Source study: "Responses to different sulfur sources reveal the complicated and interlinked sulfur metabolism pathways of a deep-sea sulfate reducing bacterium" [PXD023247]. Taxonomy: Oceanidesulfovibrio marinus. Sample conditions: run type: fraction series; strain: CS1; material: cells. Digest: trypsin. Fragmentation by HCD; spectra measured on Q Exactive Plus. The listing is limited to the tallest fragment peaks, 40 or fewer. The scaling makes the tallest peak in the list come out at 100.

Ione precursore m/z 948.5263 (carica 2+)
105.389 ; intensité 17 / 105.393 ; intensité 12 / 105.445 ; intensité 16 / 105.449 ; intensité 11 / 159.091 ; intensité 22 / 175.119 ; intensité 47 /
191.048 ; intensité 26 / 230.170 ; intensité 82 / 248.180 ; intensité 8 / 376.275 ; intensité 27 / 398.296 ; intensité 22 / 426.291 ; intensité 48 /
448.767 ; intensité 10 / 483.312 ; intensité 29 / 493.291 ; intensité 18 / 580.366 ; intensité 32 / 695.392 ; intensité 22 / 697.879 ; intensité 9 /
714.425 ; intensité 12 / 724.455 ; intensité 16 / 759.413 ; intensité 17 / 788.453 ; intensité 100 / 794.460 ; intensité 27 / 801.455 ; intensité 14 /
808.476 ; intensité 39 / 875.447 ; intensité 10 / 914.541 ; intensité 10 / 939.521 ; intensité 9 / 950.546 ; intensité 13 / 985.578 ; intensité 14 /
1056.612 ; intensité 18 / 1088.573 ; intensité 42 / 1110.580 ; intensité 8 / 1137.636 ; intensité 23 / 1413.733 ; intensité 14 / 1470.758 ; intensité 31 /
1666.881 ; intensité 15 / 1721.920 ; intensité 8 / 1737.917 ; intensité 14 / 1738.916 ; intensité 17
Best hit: (+229.16)-PVGPLDSLEWAVVER
Conf.: 90%
Chemical formula: C84[13C]4H139N20[15N]O25
Monoisotopic mass: 1895.0356 Da
Precursor mass error: +1.3 ppm
Bond coverage: 6 of 14
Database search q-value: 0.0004
Neutral mass: 1895.038 Da
Order not shown by the fragments: P1-V2, L5-D6, S7-E9, W10-E14
Fragment ions:
| m/z | ion |
|---|---|
| 159.091 | Imm-W |
| 175.119 | y1 |
| 230.170 | cleaved tag |
| 398.296 | a2 |
| 426.291 | b2 |
| 483.312 | b3 |
| 580.366 | b4 |
| 759.413 | y6 |
| 808.476 | b6 |
| 939.521 | precursor-H2O++ |
| 1088.573 | y9 |
| 1137.636 | b9 |
| 1413.733 | y12 |
| 1470.758 | y13 |
| 1721.920 | b14 |